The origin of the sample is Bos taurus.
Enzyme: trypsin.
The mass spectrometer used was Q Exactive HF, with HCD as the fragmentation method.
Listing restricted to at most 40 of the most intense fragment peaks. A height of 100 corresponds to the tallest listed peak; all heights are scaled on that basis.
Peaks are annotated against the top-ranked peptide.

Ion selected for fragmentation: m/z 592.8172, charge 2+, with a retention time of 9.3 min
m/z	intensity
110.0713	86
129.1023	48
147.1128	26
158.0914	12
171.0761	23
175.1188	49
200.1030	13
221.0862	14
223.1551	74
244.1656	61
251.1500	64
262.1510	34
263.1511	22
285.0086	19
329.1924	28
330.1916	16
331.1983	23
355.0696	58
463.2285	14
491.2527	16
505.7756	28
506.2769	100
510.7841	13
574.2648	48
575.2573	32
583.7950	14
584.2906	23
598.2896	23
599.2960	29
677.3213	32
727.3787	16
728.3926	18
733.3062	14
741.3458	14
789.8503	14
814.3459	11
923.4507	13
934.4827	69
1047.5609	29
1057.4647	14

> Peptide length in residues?
A total of 11 residues.

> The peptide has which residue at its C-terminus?
That is lysine (K).

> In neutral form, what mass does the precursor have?
From (m/z − 1.00728) × 2 we get 1183.620 Da.

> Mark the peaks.
y1: 147.1128
y2: 244.1656
y3: 331.1983
y6²⁺: 330.1916
y9: 934.4827
y10: 1047.5609
b2: 251.1500
b7: 741.3458
y1-H2O: 129.1023
y7-H2O: 728.3926
b9-H2O: 923.4507
a2: 223.1551
H immonium: 110.0713

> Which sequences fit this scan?
* HLTSSSQLSPK (firm, 99%)

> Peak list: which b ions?
b2 and b7.